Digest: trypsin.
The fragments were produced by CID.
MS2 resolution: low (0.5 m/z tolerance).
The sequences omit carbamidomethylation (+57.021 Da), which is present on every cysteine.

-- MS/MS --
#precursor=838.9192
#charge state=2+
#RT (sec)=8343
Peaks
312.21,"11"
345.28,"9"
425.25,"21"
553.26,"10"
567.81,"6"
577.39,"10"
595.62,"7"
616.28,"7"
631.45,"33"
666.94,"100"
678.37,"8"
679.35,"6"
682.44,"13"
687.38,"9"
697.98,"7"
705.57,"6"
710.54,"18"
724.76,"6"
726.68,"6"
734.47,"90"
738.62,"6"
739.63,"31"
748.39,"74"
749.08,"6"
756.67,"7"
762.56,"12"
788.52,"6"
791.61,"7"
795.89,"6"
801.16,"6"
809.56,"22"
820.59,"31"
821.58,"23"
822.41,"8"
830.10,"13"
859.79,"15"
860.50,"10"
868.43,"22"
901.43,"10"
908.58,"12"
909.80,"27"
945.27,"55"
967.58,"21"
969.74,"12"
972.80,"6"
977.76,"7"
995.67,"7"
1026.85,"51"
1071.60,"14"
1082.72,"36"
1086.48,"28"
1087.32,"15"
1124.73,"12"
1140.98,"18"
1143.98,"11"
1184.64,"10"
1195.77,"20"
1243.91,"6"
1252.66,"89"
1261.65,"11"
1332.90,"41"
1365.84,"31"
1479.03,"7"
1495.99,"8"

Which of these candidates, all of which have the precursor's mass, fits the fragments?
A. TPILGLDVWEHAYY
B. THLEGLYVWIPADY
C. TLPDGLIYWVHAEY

TPILGLDVWEHAYY, labeled A. Matches (b and y ions) = 25 for A, 4 for B and 7 for C.

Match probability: 99%
Marked peaks: y2 345.28, y4 553.26, y5 682.44, y6 868.43, y7 967.58, y8 1082.72, y9 1195.77, y10 1252.66, y11 1365.84, y12 1479.03, y13^2 788.52, b3 312.21, b4 425.25, b6 595.62, b7 710.54, b8 809.56, b9 995.67, b10 1124.73, b11 1261.65, b11^2 631.45, b12 1332.90, b12^2 666.94, b13 1495.99, b13^2 748.39, b6-18 577.39, b8-18 791.61, b9-18 977.76, b11-18 1243.91, parent-18^2 830.10